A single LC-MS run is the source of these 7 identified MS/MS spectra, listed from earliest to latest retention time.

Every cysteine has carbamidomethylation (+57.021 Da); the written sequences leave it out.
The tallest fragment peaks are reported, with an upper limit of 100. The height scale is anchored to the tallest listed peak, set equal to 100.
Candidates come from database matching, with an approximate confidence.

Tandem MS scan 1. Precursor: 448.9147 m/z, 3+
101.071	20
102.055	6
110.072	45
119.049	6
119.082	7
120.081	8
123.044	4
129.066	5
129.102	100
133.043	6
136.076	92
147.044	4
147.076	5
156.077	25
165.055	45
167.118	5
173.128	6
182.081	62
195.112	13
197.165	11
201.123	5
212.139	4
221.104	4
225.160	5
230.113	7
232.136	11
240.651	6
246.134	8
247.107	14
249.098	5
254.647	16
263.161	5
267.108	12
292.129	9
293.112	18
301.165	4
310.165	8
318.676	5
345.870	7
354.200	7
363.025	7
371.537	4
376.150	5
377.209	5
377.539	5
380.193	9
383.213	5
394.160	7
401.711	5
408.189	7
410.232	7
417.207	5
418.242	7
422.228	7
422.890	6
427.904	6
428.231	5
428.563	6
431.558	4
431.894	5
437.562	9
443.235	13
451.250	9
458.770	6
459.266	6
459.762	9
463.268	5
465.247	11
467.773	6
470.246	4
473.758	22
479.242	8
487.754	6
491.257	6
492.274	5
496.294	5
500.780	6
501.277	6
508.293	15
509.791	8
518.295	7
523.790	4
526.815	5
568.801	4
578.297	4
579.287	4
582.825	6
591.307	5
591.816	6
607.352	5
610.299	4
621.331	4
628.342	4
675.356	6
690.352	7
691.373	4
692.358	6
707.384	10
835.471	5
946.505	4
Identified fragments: 182.081 -> y1 +Y; 487.754 -> y8 2+; 508.293 -> b4; 254.647 -> b4 2+; 318.676 -> b5 2+ +Q; 707.384 -> b6 +A; 354.200 -> b6 2+; 835.471 -> b7 +K; 418.242 -> b7 2+; 467.773 -> b8 2+ +V; 518.295 -> b9 2+ +T; 292.129 -> y2-H2O; 293.112 -> y2-NH3; 394.160 -> y3-NH3; 621.331 -> y5-NH3; 691.373 -> y6-H2O; 692.358 -> y6-NH3; 479.242 -> y8-NH3 2+; 225.160 -> b2-NH3; 491.257 -> b4-NH3; 246.134 -> b4-NH3 2+; 310.165 -> b5-NH3 2+; 690.352 -> b6-NH3; 458.770 -> b8-H2O 2+; 459.266 -> b8-NH3 2+; 509.791 -> b9-NH3 2+; 443.235 -> prec-NH3 3+; 380.193 -> IEH internal; 101.071 -> imm Q; 102.055 -> imm E; 110.072 -> imm H; 136.076 -> imm Y
Plausible peptides: {"KIEHQAKVTQY": 0.99}
PTMs: none | Molecular formula: C60H97N17O18 | Calculated mass: 1343.7197 Da | Share of listed intensity explained: 43% | Organism: Homo sapiens | Neutral mass: 1343.722 Da

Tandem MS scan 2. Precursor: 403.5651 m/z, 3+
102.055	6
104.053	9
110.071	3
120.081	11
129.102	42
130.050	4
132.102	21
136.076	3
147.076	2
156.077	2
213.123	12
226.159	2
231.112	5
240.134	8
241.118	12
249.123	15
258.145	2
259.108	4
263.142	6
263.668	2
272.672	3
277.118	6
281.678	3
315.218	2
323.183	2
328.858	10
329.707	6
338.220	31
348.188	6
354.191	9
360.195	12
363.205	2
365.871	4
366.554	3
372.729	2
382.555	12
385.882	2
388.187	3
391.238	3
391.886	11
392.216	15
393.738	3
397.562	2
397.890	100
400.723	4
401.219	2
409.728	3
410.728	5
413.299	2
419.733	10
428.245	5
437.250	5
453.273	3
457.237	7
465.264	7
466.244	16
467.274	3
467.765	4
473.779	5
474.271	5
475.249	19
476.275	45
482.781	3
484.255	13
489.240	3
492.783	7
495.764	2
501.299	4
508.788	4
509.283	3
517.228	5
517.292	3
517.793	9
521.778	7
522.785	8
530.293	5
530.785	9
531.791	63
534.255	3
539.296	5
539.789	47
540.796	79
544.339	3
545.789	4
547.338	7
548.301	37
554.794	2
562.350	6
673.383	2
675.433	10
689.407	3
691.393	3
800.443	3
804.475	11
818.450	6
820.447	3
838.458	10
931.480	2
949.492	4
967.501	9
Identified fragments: 132.102 -> y1 +L; 263.142 -> y2 +M; 391.238 -> y3 +K; 547.338 -> y4 +R; 675.433 -> y5 +K; 338.220 -> y5 2+; 804.475 -> y6 +E; 476.275 -> y7 2+ +F; 540.796 -> y8 2+ +E; 258.145 -> b2 +KE; 534.255 -> b4 +FE; 818.450 -> b6 +KR; 409.728 -> b6 2+; 473.779 -> b7 2+ +K; 539.296 -> b8 2+ +M; 329.707 -> y5-NH3 2+; 393.738 -> y6-H2O 2+; 467.274 -> y7-H2O 2+; 467.765 -> y7-NH3 2+; 531.791 -> y8-H2O 2+; 240.134 -> b2-H2O; 241.118 -> b2-NH3; 388.187 -> b3-NH3; 517.228 -> b4-NH3; 800.443 -> b6-H2O; 400.723 -> b6-H2O 2+; 401.219 -> b6-NH3 2+; 465.264 -> b7-NH3 2+; 530.293 -> b8-H2O 2+; 530.785 -> b8-NH3 2+; 397.562 -> prec-H2O 3+; 397.890 -> prec-NH3 3+; 249.123 -> EF-CO internal; 259.108 -> EF-H2O internal; 277.118 -> EF internal; 413.299 -> KRK internal; 544.339 -> KRKM internal; 102.055 -> imm E; 104.053 -> imm M; 120.081 -> imm F
Plausible peptides: {"KEFEKRKML": 0.99}
PTMs: none | Molecular formula: C54H93N15O14S | Calculated mass: 1207.6747 Da | Share of listed intensity explained: 54% | Organism: Homo sapiens | Neutral mass: 1207.673 Da

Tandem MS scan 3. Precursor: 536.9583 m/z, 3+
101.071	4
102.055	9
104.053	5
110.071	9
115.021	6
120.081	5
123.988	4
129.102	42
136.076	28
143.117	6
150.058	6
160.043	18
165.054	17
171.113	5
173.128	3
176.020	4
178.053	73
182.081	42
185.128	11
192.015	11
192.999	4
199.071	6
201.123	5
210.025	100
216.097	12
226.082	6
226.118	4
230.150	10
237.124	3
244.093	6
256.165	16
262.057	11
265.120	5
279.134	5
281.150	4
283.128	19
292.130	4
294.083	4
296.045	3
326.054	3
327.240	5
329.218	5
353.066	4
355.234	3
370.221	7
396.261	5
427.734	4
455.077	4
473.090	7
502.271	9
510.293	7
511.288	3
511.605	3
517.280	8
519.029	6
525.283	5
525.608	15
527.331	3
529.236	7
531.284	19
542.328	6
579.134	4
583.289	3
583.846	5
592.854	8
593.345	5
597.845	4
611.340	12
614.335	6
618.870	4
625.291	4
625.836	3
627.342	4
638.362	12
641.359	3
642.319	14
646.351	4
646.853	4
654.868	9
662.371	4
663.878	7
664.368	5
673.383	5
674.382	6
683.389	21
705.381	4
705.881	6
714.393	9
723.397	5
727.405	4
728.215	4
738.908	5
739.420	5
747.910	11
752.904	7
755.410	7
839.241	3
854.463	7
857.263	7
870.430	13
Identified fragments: 182.081 -> y1 +Y; 283.128 -> y2 +T; 510.293 -> y4 +KV; 611.340 -> y5 +T; 370.221 -> y6 2+ +K; 854.463 -> y7 +D; 427.734 -> y7 2+; 618.870 -> y10 2+ +RLI; 683.389 -> y11 2+ +E; 747.910 -> y12 2+ +E; 244.093 -> b2 +NE; 529.236 -> b4 +ER; 265.120 -> b4 2+; 642.319 -> b5 +L; 755.410 -> b6 +I; 870.430 -> b7 +D; 614.335 -> b10 2+ +KTK; 663.878 -> b11 2+ +V; 714.393 -> b12 2+ +T; 674.382 -> y11-H2O 2+; 738.908 -> y12-H2O 2+; 226.082 -> b2-H2O; 625.291 -> b5-NH3; 654.868 -> b11-H2O 2+; 705.881 -> b12-NH3 2+; 216.097 -> a2; 727.405 -> a6; 531.284 -> prec-NH3 3+; 329.218 -> TKV internal; 102.055 -> imm E; 136.076 -> imm Y
Plausible peptides: {"NEERLIDKTKVTY": 0.99}
PTMs: none | Molecular formula: C70H117N19O24 | Calculated mass: 1607.8519 Da | Share of listed intensity explained: 35% | Organism: Homo sapiens | Neutral mass: 1607.853 Da

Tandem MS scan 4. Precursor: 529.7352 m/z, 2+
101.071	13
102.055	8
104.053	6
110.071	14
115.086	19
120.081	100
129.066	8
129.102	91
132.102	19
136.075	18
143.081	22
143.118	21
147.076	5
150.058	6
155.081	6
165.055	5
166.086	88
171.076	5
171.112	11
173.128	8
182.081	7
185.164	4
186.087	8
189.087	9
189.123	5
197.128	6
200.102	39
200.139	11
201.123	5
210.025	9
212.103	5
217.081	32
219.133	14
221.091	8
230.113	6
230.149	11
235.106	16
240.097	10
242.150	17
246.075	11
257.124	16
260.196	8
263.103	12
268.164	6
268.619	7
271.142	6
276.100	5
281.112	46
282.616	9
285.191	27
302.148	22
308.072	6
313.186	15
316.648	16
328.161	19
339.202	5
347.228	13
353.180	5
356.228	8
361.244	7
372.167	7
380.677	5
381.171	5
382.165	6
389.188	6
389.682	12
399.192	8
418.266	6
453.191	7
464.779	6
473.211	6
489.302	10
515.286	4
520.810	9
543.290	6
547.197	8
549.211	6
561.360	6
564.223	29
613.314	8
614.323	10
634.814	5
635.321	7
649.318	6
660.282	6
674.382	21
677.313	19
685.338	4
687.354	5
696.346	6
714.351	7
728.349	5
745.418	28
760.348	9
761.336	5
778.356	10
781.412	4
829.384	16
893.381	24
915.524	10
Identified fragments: 166.086 -> y1 +F; 281.112 -> y2 +D; 564.223 -> b4; 282.616 -> b4 2+; 677.313 -> b5 +L; 778.356 -> b6 +T; 389.682 -> b6 2+; 893.381 -> b7 +D; 263.103 -> y2-H2O; 372.167 -> b3-CH4SO; 547.197 -> b4-NH3; 613.314 -> b5-CH4SO; 660.282 -> b5-NH3; 760.348 -> b6-H2O; 761.336 -> b6-NH3; 380.677 -> b6-H2O 2+; 381.171 -> b6-NH3 2+; 829.384 -> b7-CH4SO; 649.318 -> a5; 549.211 -> CM(+15.99)QL internal; 101.071 -> imm Q; 104.053 -> imm M; 120.081 -> imm F
Plausible peptides: {"KCM(+15.99)QLTDF": 0.99}
PTMs: oxidation on M3 | Molecular formula: C44H71N11O15S2 | Calculated mass: 1057.4573 Da | Share of listed intensity explained: 34% | Organism: Homo sapiens | Neutral mass: 1057.456 Da

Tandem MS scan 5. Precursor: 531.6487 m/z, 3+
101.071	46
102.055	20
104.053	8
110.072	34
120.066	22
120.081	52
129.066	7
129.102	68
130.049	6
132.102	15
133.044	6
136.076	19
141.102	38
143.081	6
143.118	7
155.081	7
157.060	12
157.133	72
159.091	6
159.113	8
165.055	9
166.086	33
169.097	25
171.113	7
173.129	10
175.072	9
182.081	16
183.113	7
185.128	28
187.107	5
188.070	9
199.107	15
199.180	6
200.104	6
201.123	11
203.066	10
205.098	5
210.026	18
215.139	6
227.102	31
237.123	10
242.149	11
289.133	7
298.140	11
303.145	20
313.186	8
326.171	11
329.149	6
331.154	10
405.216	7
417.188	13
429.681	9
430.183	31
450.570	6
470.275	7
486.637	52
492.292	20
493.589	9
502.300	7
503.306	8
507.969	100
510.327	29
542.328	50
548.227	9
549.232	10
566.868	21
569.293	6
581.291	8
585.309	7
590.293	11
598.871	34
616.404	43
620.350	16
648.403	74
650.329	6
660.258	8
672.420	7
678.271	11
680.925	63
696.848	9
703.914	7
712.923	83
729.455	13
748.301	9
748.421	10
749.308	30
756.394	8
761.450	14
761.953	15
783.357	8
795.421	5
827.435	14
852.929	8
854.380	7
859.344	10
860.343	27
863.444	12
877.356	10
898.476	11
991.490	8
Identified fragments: 132.102 -> y1 +L; 761.450 -> y6; 542.328 -> y9 2+ +PKP; 598.871 -> y10 2+ +L; 648.403 -> y11 2+ +V; 712.923 -> y12 2+ +E; 507.969 -> y13 3+ +P; 169.097 -> b2 +AP; 298.140 -> b3 +E; 510.327 -> y9-CH4SO 2+; 566.868 -> y10-CH4SO 2+; 616.404 -> y11-CH4SO 2+; 680.925 -> y12-CH4SO 2+; 703.914 -> y12-H2O 2+; 141.102 -> a2; 102.055 -> imm E; 104.053 -> imm M
Plausible peptides: {"APEVLPKPRM(+15.99)RGLL": 0.90}
PTMs: oxidation on M10 | Molecular formula: C71H125N21O18S | Calculated mass: 1591.9232 Da | Share of listed intensity explained: 35% | Organism: Homo sapiens | Neutral mass: 1591.924 Da

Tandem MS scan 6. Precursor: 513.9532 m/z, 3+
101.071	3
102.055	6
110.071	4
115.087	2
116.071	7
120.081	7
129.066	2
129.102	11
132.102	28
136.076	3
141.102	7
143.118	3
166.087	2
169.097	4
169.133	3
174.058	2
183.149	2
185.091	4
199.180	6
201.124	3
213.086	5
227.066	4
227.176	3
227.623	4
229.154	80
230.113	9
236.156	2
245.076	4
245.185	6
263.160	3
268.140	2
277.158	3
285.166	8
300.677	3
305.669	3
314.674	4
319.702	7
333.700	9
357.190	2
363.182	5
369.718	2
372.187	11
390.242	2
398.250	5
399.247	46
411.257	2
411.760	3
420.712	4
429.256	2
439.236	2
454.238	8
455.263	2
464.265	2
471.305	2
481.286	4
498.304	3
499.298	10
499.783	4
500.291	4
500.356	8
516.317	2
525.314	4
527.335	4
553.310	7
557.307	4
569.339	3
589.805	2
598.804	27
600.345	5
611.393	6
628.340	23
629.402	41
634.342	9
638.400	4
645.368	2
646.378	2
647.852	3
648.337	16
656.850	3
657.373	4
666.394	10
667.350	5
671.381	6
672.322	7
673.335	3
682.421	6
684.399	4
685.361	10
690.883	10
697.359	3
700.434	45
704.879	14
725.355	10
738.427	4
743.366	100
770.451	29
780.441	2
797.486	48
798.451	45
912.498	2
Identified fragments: 132.102 -> y1 +L; 245.185 -> y2 +L; 500.356 -> y4 +RV; 629.402 -> y5 +E; 700.434 -> y6 +A; 797.486 -> y7 +P; 399.247 -> y7 2+; 129.066 -> b2 +AG; 285.166 -> b3 +R; 398.250 -> b4 +L; 499.298 -> b5 +T; 628.340 -> b6 +E; 314.674 -> b6 2+; 743.366 -> b7 +D; 372.187 -> b7 2+; 420.712 -> b8 2+ +P; 598.804 -> b11 2+ +AER; 648.337 -> b12 2+ +V; 704.879 -> b13 2+ +L; 227.176 -> y2-H2O; 682.421 -> y6-H2O; 390.242 -> y7-H2O 2+; 268.140 -> b3-NH3; 481.286 -> b5-H2O; 305.669 -> b6-H2O 2+; 725.355 -> b7-H2O; 363.182 -> b7-H2O 2+; 101.071 -> a2; 471.305 -> a5; 600.345 -> a6; 141.102 -> PA-CO internal; 169.097 -> PA internal; 185.091 -> DP-CO internal; 213.086 -> DP internal; 227.066 -> ED-H2O internal; 245.076 -> ED internal; 357.190 -> AER internal; 454.238 -> PAER internal; 498.304 -> ERVL internal; 553.310 -> PAERV internal; 666.394 -> PAERVL internal; 102.055 -> imm E
Plausible peptides: {"AGRLTEDPAERVLL": 0.99}
PTMs: none | Molecular formula: C66H114N20O22 | Calculated mass: 1538.8417 Da | Share of listed intensity explained: 59% | Organism: Homo sapiens | Neutral mass: 1538.838 Da

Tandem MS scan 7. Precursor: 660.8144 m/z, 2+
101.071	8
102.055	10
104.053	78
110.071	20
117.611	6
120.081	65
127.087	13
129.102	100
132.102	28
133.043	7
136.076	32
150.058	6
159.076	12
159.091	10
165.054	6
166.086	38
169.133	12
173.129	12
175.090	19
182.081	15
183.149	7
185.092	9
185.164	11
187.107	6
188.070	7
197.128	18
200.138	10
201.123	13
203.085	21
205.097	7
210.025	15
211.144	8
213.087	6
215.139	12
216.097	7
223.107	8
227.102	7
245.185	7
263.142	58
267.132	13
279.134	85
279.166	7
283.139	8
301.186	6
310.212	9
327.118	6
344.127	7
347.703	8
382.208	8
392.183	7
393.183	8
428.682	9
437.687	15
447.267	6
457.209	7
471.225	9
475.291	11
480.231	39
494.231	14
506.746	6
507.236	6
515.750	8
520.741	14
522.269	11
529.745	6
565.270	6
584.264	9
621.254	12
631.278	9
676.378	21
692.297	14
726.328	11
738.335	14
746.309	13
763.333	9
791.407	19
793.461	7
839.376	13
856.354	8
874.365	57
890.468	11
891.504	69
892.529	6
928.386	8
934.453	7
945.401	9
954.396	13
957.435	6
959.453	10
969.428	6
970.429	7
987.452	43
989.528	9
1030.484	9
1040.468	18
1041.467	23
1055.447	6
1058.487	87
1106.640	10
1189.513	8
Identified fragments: 132.102 -> y1 +L; 263.142 -> y2 +M; 447.267 -> y4 +IA; 159.076 -> b2 +TG; 631.278 -> b6; 746.309 -> b7 +D; 874.365 -> b8 +Q; 437.687 -> b8 2+; 987.452 -> b9 +I; 1058.487 -> b10 +A; 529.745 -> b10 2+; 856.354 -> b8-H2O; 428.682 -> b8-H2O 2+; 970.429 -> b9-NH3; 1040.468 -> b10-H2O; 1041.467 -> b10-NH3; 520.741 -> b10-H2O 2+; 959.453 -> a9; 494.231 -> HDQI internal; 101.071 -> imm Q; 104.053 -> imm M; 110.071 -> imm H; 120.081 -> imm F
Plausible peptides: {"TGSTFHDQIAML": 0.98}
PTMs: none | Molecular formula: C57H89N15O19S | Calculated mass: 1319.6180 Da | Share of listed intensity explained: 37% | Organism: Homo sapiens | Neutral mass: 1319.614 Da

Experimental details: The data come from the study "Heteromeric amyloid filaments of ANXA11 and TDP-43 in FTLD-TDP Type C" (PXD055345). Source species: Homo sapiens. Sample conditions: material: prefrontal cortex, sarkosyl-insoluble filament extract; clinical group: FTLD-TDP type C; extract: sarkosyl-insoluble, chymotrypsin digest; fraction: 2. Protease used: chymotrypsin. These are HCD spectra acquired on Q Exactive Plus.